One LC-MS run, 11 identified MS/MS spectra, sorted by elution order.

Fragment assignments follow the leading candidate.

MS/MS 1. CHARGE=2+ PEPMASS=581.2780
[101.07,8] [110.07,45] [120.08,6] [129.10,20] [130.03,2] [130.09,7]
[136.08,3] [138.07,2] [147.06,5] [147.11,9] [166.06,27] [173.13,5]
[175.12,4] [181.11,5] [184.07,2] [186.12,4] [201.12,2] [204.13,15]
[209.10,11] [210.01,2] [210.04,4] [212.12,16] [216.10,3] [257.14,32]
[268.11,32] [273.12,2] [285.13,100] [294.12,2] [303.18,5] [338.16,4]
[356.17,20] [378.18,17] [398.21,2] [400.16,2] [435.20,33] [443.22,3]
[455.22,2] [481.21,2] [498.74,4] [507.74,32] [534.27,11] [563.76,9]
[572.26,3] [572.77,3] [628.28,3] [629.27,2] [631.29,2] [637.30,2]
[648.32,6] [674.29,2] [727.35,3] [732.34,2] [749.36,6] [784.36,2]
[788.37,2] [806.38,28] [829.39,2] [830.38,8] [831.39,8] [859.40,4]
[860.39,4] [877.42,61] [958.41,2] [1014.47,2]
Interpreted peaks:
y1 147.11
y2 204.13
y3 378.18
y4 435.20
y5 534.27
y6 648.32
y7 749.36
y8 806.38
y9 877.42
y10 1014.47
y10(2+) 507.74
b2 285.13
b3 356.17
b6 628.28
b7 727.35
y1-18 129.10
y1-17 130.09
y2-18 186.12
y6-17 631.29
y7-17 732.34
y8-18 788.37
y9-18 859.40
y9-17 860.39
y10-18(2+) 498.74
b3-18 338.16
a2 257.14
HA-28 internal 181.11
HA internal 209.10
TN internal 216.10
GTN internal 273.12
imm H 110.07
imm F 120.08
Candidate: FHAGTNVGC[+71.0371]GK
Probability: 90%
Could also be: -
Measured neutral mass: 1160.541 Da

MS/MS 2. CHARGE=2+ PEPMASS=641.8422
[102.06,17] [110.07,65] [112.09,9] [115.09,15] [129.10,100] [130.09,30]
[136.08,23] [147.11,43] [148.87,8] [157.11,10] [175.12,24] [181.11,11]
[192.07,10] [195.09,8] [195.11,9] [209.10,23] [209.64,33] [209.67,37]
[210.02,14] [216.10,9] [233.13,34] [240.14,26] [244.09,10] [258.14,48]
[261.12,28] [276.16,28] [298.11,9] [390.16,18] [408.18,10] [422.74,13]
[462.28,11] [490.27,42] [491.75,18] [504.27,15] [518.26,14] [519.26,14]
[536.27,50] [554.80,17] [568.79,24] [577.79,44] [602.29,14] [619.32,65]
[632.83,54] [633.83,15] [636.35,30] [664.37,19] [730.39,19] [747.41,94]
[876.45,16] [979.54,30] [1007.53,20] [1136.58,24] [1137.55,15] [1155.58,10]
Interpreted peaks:
y1 147.11
y2 276.16
y4 536.27
y5 664.37
b4 490.27
b5 619.32
b6 747.41
b7(2+) 422.74
b8 1007.53
b8(2+) 504.27
b9 1136.58
b9(2+) 568.79
y1-18 129.10
y1-17 130.09
y2-18 258.14
y4-18 518.26
b5-17 602.29
b6-17 730.39
a4 462.28
a8 979.54
precursor-18(2+) 632.83
PY-28 internal 233.13
PY internal 261.12
PYE internal 390.16
imm E 102.06
imm R-17 112.09
imm Y 136.08
Candidate: RYGIEKPYEK
Probability: 99%
Could also be: -
Measured neutral mass: 1281.670 Da

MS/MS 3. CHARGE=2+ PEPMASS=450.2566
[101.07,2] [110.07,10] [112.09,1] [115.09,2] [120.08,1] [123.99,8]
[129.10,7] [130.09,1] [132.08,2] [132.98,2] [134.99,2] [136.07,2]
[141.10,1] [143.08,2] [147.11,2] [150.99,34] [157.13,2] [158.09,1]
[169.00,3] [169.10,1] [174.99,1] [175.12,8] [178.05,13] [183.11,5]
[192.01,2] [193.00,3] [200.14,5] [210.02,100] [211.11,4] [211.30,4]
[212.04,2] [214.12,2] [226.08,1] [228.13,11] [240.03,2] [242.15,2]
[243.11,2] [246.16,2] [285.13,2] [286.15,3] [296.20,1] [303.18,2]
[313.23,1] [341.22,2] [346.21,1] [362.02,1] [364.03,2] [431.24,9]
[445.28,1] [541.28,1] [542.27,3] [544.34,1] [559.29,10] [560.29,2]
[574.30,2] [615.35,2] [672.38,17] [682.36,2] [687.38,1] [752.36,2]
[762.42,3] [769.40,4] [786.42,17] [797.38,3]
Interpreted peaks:
y1 175.12
y2 303.18
y3 431.24
y4 559.29
y5 672.38
y6 786.42
b2 228.13
b3 341.22
y1-17 158.09
y2-17 286.15
y4-18 541.28
y4-17 542.27
y6-17 769.40
b2-17 211.11
a2 200.14
a3 313.23
imm Q 101.07
imm R-17 112.09
Candidate: INLQQQR
Probability: 99%
Could also be: -
Measured neutral mass: 898.499 Da

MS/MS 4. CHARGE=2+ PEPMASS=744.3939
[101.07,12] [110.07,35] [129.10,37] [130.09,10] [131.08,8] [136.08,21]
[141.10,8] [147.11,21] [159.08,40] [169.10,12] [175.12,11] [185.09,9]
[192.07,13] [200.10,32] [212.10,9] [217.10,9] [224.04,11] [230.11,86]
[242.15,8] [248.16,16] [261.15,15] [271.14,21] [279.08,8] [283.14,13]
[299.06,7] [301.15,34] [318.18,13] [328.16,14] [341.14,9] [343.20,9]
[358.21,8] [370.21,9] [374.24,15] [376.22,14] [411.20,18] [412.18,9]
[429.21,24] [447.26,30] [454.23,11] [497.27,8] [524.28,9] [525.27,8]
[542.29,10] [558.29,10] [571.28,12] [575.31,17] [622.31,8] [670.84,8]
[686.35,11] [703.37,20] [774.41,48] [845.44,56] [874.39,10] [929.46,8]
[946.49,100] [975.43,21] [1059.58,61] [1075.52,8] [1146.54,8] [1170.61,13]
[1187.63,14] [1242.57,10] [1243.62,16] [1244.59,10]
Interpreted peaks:
y1 147.11
y2 248.16
y3 376.22
y4 447.26
y5 575.31
y6 703.37
y7 774.41
y8 845.44
y9 946.49
y10 1059.58
y11 1187.63
b2 159.08
b3 230.11
b4 301.15
b5 429.21
b6 542.29
y1-18 129.10
y1-17 130.09
y3-18 358.21
y5-17 558.29
y6-17 686.35
y9-17 929.46
y11-17 1170.61
b3-18 212.10
b4-18 283.14
b5-18 411.20
b5-17 412.18
b6-18 524.28
b6-17 525.27
a2 131.08
AQ internal 200.10
QL internal 242.15
AAQ internal 271.14
AQQ internal 328.16
imm Q 101.07
Candidate: TGAAQLTAAQQAQTK
Probability: 99%
Could also be: -
Measured neutral mass: 1486.773 Da

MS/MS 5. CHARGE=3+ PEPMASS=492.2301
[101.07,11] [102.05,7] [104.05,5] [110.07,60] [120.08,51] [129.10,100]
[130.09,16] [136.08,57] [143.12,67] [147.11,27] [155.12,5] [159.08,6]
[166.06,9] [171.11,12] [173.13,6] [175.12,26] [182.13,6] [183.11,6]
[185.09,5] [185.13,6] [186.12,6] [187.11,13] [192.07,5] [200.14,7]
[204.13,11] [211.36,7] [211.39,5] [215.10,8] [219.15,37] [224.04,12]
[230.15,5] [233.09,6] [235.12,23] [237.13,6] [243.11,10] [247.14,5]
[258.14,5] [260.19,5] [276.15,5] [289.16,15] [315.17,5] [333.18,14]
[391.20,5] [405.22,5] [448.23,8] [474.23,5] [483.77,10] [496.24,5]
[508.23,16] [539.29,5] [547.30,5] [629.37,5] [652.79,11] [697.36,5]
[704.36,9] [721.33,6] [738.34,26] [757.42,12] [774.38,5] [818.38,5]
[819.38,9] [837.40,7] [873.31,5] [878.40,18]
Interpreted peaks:
y1 147.11
y2 276.15
y3 333.18
y7 704.36
y8 878.40
y9(2+) 508.23
y12(2+) 652.79
b2 171.11
y1-18 129.10
y1-17 130.09
y2-18 258.14
y3-18 315.17
a2 143.12
imm E 102.05
imm M 104.05
imm H 110.07
Candidate: GIASMHC[+71.0371]SANVGEK
Probability: 90%
Could also be: -
Measured neutral mass: 1473.668 Da

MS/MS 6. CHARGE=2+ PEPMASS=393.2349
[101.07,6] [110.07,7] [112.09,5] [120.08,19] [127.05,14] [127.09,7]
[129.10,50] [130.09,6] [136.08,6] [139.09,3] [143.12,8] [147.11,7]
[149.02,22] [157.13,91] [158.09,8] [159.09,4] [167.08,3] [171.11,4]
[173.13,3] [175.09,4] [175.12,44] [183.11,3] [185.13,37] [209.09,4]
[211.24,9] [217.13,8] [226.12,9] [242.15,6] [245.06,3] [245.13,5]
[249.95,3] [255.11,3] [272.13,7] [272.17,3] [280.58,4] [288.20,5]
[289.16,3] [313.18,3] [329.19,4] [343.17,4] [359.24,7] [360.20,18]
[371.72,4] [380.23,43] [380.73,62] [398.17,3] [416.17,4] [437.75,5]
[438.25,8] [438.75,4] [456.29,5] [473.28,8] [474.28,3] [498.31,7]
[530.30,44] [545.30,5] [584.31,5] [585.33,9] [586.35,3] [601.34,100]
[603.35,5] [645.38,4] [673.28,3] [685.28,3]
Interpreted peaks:
y1 175.12
y2 289.16
y3 360.20
y4 473.28
y5 530.30
y6 601.34
b2 185.13
b4 313.18
y1-17 158.09
y2-17 272.13
y3-17 343.17
y6-17 584.31
a2 157.13
GL-28 internal 143.12
GL internal 171.11
LAG internal 242.15
imm R-17 112.09
Candidate: ALAGLANR
Probability: 98%
Could also be: -
Measured neutral mass: 784.455 Da

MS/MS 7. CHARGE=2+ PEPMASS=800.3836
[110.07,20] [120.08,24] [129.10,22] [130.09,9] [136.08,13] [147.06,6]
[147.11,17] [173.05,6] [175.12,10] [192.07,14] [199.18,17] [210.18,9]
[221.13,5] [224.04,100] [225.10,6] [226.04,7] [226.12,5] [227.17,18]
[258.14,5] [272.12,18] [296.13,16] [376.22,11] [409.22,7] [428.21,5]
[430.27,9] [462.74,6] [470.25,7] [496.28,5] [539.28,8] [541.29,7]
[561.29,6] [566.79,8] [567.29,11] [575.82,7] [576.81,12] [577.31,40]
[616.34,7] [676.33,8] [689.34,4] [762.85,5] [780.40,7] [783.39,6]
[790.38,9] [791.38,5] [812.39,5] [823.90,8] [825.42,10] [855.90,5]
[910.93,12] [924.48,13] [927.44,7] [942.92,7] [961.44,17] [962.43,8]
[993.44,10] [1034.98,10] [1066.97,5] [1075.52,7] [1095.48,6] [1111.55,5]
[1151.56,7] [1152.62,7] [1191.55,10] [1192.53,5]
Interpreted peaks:
y1 175.12
y5 561.29
y6 676.33
y11 1191.55
b3 296.13
b4 409.22
precursor-18(2+) 791.38
imm H 110.07
Candidate: TGHLSEADIDASVER
Probability: 90%
Could also be: -
Measured neutral mass: 1598.753 Da

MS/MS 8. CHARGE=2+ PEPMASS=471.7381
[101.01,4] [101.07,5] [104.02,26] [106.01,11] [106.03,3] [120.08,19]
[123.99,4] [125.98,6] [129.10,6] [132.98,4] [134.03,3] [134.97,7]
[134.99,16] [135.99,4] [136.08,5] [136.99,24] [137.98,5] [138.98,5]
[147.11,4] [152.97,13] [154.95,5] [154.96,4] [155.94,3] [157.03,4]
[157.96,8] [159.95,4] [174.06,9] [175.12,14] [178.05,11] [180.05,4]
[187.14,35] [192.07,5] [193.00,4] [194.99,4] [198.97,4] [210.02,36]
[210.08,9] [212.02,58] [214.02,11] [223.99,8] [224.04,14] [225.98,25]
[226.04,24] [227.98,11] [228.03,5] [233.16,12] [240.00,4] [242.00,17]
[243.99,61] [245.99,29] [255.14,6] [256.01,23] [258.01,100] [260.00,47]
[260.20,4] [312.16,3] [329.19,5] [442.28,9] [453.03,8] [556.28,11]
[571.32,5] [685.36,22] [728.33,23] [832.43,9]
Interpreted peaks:
y1 175.12
y4 556.28
y6 728.33
a2 187.14
imm F 120.08
imm Y 136.08
Candidate: TIGDAYFR
Probability: 90%
Could also be: -
Measured neutral mass: 941.462 Da

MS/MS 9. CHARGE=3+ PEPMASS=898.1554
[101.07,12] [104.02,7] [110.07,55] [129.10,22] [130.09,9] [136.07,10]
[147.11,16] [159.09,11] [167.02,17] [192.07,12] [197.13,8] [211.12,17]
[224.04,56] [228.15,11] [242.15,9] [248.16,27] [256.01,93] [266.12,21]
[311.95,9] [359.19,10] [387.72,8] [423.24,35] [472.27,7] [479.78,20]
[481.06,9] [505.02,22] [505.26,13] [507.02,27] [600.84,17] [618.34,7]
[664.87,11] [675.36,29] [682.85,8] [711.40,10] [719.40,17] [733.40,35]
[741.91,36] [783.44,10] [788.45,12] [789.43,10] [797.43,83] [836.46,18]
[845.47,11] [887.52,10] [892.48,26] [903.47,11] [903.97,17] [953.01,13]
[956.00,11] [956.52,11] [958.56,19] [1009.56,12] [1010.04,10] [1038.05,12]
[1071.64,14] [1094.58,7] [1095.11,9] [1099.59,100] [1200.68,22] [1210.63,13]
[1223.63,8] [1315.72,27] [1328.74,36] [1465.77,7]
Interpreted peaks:
y1 147.11
y2 248.16
y4 505.26
y5 618.34
y6 675.36
y7 788.45
y8 887.52
y10 1099.59
y12(2+) 682.85
b2 228.15
b7(2+) 387.72
b8 845.47
b8(2+) 423.24
b9 958.56
b9(2+) 479.78
b10 1071.64
b11 1200.68
b11(2+) 600.84
b12 1328.74
b12(2+) 664.87
b13(2+) 733.40
b14(2+) 797.43
b16(2+) 903.47
b17(2+) 953.01
b18(2+) 1009.56
b19(2+) 1038.05
y1-18 129.10
y1-17 130.09
y3-18 359.19
y11-17 1210.63
b2-17 211.12
precursor-17(3+) 892.48
QL internal 242.15
HQ internal 266.12
imm Q 101.07
imm H 110.07
b16(2+) M+1 903.97
Candidate: ARPHQLAAIIEQHQPDVIGLQETK
Probability: 99%
Could also be: -
Measured neutral mass: 2691.444 Da

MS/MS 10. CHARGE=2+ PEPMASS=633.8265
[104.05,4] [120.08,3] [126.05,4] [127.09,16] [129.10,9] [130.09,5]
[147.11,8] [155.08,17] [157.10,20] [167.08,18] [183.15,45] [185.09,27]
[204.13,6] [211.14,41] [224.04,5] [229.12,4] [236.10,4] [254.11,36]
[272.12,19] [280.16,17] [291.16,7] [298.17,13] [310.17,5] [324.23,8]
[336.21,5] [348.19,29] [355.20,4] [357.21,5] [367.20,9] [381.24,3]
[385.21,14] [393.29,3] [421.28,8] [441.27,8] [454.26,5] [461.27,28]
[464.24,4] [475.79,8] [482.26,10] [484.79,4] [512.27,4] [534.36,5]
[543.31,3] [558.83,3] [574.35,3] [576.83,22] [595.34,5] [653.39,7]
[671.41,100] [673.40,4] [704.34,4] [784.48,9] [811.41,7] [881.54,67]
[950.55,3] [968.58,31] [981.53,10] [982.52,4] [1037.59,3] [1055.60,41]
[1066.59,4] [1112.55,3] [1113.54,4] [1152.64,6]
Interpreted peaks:
y1 147.11
y2 310.17
y4 512.27
y7 811.41
y9 981.53
y10 1112.55
b2 155.08
y1-18 129.10
y1-17 130.09
y9-18(2+) 482.26
a2 127.09
imm M 104.05
Candidate: GPMGLDALTTYK
Probability: 90%
Could also be: -
Measured neutral mass: 1265.638 Da
Further peaks fit a co-eluting peptide: LPSSPLPIIGSGK (2+), giving y2 204.13, b2 211.14, y3 291.16, b3 298.17, y4 348.19, b4 385.21, y5 461.27, y6 574.35, b6 595.34, y7 671.41, y8 784.48, y9 881.54, y10 968.58, y11 1055.60

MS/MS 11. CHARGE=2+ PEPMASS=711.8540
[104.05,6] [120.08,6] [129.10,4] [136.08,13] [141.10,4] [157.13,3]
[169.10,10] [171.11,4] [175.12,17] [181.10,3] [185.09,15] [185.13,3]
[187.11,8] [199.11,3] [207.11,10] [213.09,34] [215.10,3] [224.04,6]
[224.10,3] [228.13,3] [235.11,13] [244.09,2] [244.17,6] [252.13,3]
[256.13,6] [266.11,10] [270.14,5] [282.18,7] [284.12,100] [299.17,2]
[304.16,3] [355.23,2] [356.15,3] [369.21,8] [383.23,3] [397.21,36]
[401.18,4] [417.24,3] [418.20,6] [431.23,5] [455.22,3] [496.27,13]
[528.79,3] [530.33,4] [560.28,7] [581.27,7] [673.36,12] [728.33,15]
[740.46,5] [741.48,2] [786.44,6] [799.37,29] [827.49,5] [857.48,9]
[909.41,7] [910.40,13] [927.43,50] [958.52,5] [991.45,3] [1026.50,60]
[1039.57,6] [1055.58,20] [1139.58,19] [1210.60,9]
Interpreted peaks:
y1 175.12
y2 304.16
y3 418.20
y4 581.27
y5 728.33
y6 799.37
y7 927.43
y8 1026.50
y9 1139.58
b2 213.09
b3 284.12
b4 397.21
b5 496.27
y3-17 401.18
y7-18 909.41
y7-17 910.40
y7-18(2+) 455.22
b3-18 266.11
a2 185.09
a3 256.13
a4 369.21
PA-28 internal 141.10
AL-28 internal 157.13
PA internal 169.10
AL internal 185.13
VQ internal 228.13
NE internal 244.09
PAL internal 282.18
VQA internal 299.17
imm F 120.08
imm Y 136.08
Candidate: DPALVQAFYNER
Probability: 99%
Could also be: -
Measured neutral mass: 1421.693 Da

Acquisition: The digest was prepared with trypsin. Acquisition instrument: Q Exactive HF.